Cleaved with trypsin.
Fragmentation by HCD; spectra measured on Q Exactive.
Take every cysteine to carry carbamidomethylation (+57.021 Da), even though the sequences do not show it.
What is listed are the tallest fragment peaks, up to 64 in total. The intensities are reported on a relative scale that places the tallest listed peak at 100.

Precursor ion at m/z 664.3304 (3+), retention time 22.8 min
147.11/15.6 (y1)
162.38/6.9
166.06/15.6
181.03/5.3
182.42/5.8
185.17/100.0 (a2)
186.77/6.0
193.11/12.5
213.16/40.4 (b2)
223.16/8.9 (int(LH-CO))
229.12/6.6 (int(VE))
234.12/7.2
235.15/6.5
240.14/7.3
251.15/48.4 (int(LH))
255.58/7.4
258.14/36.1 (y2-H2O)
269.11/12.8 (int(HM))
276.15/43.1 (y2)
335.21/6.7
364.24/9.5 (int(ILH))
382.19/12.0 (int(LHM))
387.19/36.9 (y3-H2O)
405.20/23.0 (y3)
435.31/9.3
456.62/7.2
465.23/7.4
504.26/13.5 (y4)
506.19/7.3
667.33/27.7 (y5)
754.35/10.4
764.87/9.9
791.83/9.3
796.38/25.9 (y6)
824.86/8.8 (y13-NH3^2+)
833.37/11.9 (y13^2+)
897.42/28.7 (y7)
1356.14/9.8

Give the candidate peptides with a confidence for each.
{"VILHMKEDQTEYVEEK": 0.99}

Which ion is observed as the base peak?
m/z 185.17 is a2: the first 2 residues (VI), charge 1+, minus CO.